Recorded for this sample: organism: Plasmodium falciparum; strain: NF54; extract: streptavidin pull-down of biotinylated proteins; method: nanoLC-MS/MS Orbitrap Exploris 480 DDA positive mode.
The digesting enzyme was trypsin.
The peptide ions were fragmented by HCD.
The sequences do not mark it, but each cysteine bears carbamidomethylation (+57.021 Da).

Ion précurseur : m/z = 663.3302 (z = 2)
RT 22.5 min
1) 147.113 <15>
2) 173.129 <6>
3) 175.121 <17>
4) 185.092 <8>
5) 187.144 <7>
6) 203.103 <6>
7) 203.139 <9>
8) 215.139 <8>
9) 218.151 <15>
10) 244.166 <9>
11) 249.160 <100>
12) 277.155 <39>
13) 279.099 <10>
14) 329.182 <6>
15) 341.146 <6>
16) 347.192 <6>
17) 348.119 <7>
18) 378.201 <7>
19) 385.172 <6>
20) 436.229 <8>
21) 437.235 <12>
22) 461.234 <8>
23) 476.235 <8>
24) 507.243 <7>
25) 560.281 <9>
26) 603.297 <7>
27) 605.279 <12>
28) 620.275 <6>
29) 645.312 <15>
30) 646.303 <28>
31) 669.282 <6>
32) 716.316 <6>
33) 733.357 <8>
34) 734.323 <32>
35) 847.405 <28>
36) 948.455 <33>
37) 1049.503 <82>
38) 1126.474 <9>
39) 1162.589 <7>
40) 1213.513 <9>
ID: YLTTIEEEEAK, near certain
Molecular formula: C58H92N12O23; Share of listed intensity explained: 68%; Backbone bonds with an ion: 10 of 10; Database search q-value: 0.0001; Observed mass: 1324.646 Da; Residues whose order the peaks leave open: none
Matched peaks:
147.113,y1 +K
218.151,y2 +A
347.192,y3 +E
476.235,y4 +E
605.279,y5 +E
734.323,y6 +E
847.405,y7 +I
948.455,y8 +T
1049.503,y9 +T
1162.589,y10 +L
277.155,b2 +YL
378.201,b3 +T
329.182,y3-H2O
716.316,y6-H2O
249.160,a2
185.092,internal TT-H2O
187.144,internal LT-CO
203.103,internal TT
215.139,internal LT